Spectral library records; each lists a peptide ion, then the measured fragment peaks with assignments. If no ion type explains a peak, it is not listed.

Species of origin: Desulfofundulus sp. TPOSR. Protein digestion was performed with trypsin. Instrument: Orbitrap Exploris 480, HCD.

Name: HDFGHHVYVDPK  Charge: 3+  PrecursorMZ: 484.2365
110.072 678 H immonium
129.103 602 y1-H2O
136.077 89 Y immonium
147.114 209 y1
226.157 145 y2-H2O
244.167 999 y2
253.095 94 b2
366.155 488 b6++
415.692 320 b7++
497.225 178 b8++
566.250 125 a5
594.245 182 b5
604.274 266 b10++
Confidence in the match: firm

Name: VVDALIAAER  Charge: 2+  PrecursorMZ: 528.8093
171.150 521 a2
175.119 117 y1
199.145 180 b2
286.141 54 VDA internal
300.158 59 DAL internal
314.173 160 b3
375.201 49 y3
385.209 79 b4
399.224 59 VDAL internal
446.236 210 y4
498.299 32 b5
559.322 363 y5
672.406 218 y6
743.444 238 y7
858.472 999 y8
957.543 107 y9
Confidence in the match: firm

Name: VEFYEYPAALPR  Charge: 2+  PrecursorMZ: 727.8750
120.081 237 F immonium
136.076 212 Y immonium
175.120 85 y1
201.124 242 a2
229.119 501 b2
272.173 145 y2
277.120 44 EF internal
283.145 222 FY-CO internal
293.115 100 YE internal
311.140 136 FY internal
376.189 198 b3
385.258 51 y3
440.183 160 EFY internal
624.386 999 y6
787.450 499 y7
916.494 416 y8
1079.557 340 y9
1226.620 252 y10
Confidence in the match: firm

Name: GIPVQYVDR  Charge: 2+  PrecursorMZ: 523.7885
101.072 36 Q immonium
136.076 108 Y immonium
143.119 490 a2
169.134 579 PV-CO internal
171.114 78 b2
175.119 168 y1
197.129 299 PV internal
290.148 39 y2
325.189 135 PVQ internal
389.217 62 y3
430.221 53 y7-NH3++
438.734 868 y7++
552.280 362 y4
662.322 63 y5-H2O
663.311 122 y5-NH3
680.339 999 y5
779.408 394 y6
876.461 641 y7
Confidence in the match: firm

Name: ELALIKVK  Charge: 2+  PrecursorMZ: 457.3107
102.056 155 a1
129.103 566 y1-H2O
130.087 115 y1-NH3
147.113 257 y1
157.135 146 LA-CO internal
185.129 102 LA internal
215.140 845 a2
225.124 120 b2-H2O
228.172 59 y2-H2O
242.188 150 IK internal
243.133 213 b2
246.183 184 y2
296.163 115 b3-H2O
298.215 81 LAL internal
300.728 116 y5++
314.173 127 b3
336.247 147 y6++
374.279 373 y3
409.245 211 b4-H2O
427.259 54 b4
448.305 486 parent-H2O++
454.339 95 LIKV internal
487.362 702 y4
600.448 436 y5
671.484 999 y6
784.578 62 y7
Confidence in the match: firm